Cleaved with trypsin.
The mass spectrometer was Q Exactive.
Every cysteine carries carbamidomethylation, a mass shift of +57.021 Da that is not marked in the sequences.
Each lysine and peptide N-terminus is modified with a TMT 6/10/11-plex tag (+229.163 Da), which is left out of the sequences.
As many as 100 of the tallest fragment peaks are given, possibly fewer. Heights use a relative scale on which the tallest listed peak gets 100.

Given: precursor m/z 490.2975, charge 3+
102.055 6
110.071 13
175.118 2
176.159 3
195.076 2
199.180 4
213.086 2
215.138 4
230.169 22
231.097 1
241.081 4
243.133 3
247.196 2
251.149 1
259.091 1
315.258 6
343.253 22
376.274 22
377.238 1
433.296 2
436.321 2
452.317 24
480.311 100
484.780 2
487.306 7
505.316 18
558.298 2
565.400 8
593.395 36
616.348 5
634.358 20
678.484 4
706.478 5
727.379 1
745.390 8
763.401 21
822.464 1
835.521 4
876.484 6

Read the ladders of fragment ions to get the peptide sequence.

The neutral mass is 1467.871 Da for the 3+ precursor at m/z 490.2975.

In the y series, reading runs from the C-terminus and begins at water plus a proton (19.018):
y1 376.274: +357.256 = K(+229.16)
y2 505.316: +129.042 = E
y3 634.358: +129.042 = E
y4 763.401: +129.043 = E
y5 876.484: +113.083 = L/I
Between the last y ion and the whole peptide (MH+): 592.39 = an unassigned stretch

b series, reading in from the N-terminus, initial value a proton (1.007):
b1 343.253: +342.246 = L/I with the terminal +229.16
b2 480.311: +137.058 = H
b3 593.395: +113.084 = L/I
b4 706.478: +113.083 = L/I
b5 835.521: +129.043 = E
Last b ion to MH+ minus water: 615.35 = an unassigned stretch

The matched sequence, LHLLEEEK, has a theoretical mass of 1467.870 Da. The mass differences alone cannot distinguish L from I.

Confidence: 0.99
Labelled peaks: 376.27: y1 +K; 505.32: y2 +E; 634.36: y3 +E; 763.40: y4 +E; 876.48: y5 +L; 343.25: b1 +L; 480.31: b2 +H; 593.40: b3 +L; 706.48: b4 +L; 835.52: b5 +E; 487.31: y2-H2O; 616.35: y3-H2O; 745.39: y4-H2O; 315.26: a1; 452.32: a2; 565.40: a3; 678.48: a4; 215.14: LE-CO internal; 231.10: EE-CO internal; 241.08: EE-H2O internal; 243.13: LE internal; 251.15: HL internal; 259.09: EE internal; 102.06: immonium E; 110.07: immonium H; 230.17: cleaved tag